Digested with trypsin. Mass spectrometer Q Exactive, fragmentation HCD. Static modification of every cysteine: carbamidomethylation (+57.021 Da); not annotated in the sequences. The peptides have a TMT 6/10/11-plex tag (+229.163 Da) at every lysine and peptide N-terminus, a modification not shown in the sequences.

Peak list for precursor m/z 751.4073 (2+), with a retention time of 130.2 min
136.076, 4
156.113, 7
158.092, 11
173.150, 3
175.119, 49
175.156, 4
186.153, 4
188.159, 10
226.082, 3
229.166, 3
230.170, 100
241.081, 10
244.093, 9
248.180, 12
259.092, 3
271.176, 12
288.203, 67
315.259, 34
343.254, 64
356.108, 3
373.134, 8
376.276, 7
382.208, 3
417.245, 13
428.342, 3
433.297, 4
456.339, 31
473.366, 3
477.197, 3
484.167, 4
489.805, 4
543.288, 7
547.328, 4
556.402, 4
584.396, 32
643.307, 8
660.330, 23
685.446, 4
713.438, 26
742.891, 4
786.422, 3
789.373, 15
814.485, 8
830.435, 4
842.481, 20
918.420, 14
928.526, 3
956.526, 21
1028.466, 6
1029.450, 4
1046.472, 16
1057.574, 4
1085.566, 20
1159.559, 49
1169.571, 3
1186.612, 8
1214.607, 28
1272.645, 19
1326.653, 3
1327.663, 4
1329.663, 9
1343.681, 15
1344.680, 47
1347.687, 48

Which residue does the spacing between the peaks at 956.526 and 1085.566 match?
Observed difference: 129.040. Matching residue: glutamate (E). Residue mass: 129.043.

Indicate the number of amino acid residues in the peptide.
Number of residues: 10.

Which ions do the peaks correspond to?
175.12 [y1 +R] | 288.20 [y2 +L] | 417.25 [y3 +E] | 660.33 [y5 +NE] | 789.37 [y6 +E] | 918.42 [y7 +E] | 1046.47 [y8 +Q] | 1159.56 [y9 +L] | 343.25 [b1 +L] | 456.34 [b2 +L] | 584.40 [b3 +Q] | 713.44 [b4 +E] | 842.48 [b5 +E] | 956.53 [b6 +N] | 1085.57 [b7 +E] | 1214.61 [b8 +E] | 158.09 [y1-NH3] | 271.18 [y2-NH3] | 643.31 [y5-NH3] | 1028.47 [y8-H2O] | 1029.45 [y8-NH3] | 315.26 [a1] | 428.34 [a2] | 556.40 [a3] | 685.45 [a4] | 814.49 [a5] | 928.53 [a6] | 1057.57 [a7] | 1186.61 [a8] | 742.89 [precursor-NH3(2+)] | 226.08 [internal EN-H2O] | 241.08 [internal EE-H2O] | 244.09 [internal EN] | 259.09 [internal EE] | 373.13 [internal EEN] | 230.17 [tag ion]

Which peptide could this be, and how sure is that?
LLQEENEELR 99%

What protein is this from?
Tight junction-associated protein 1 (TJAP1, Q5JTD0), residues 44 to 53.

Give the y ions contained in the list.
y1, y2, y3, y5, y6, y7, y8 and y9.

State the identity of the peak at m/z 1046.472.
The signal at m/z 1046.472 is annotated y8: the last 8 residues (QEENEELR), charge 1+.

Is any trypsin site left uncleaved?
No missed cleavages.